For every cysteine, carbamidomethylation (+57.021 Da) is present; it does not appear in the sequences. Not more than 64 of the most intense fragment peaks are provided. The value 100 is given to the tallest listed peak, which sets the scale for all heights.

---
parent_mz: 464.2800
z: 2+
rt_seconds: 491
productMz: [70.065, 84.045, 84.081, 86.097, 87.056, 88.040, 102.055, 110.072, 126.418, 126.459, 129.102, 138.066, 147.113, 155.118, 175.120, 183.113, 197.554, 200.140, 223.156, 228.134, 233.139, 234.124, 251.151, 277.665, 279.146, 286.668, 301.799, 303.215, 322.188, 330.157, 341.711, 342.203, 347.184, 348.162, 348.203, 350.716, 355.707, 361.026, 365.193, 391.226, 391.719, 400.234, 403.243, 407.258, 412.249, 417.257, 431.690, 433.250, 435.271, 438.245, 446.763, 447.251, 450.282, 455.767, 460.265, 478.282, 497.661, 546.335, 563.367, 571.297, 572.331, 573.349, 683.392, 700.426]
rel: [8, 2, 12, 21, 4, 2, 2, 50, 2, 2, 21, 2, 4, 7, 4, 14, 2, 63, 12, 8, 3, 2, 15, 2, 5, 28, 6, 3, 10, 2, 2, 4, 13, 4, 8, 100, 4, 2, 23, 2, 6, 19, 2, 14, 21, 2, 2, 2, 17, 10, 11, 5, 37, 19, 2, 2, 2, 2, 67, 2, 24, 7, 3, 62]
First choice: NLHIFRK - 99%
PTMs: none; Chemical formula: C43H70N14O9; Monoisotopic mass: 926.5450 Da; Precursor error: +0.5 ppm; Intensity explained: 68%; Cleavages seen: 6 of 6; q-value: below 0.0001; Protein's organism: Sordaria macrospora
Assignments: 84.081 imm(K-NH3), 86.097 imm(L/I), 87.056 a1, 110.072 imm(H), 129.102 y1-H2O, 147.113 y1, 200.140 a2, 223.156 int LH-CO, 228.134 b2, 251.151 int LH, 303.215 y2, 342.203 y5-NH3++, 347.184 b3-H2O, 350.716 y5++, 365.193 b3, 391.226 b6++, 407.258 y6++, 450.282 y3, 455.767 precursor-NH3++, 460.265 b4-H2O, 478.282 b4, 546.335 y4-NH3, 563.367 y4, 700.426 y5

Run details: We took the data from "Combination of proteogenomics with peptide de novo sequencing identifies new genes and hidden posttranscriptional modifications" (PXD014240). The sample originates from Sordaria macrospora. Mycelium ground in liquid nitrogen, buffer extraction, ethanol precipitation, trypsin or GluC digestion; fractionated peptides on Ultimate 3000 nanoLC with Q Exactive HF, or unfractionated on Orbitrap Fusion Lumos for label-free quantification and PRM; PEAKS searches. Conditions of this sample: strain: R19027 (wild type); genotype: wild type; genome: PRJNA391581; material: mycelium; time: 7 days; medium: BMM liquid medium; method: trypsin digestion, pH 8. Digested with trypsin.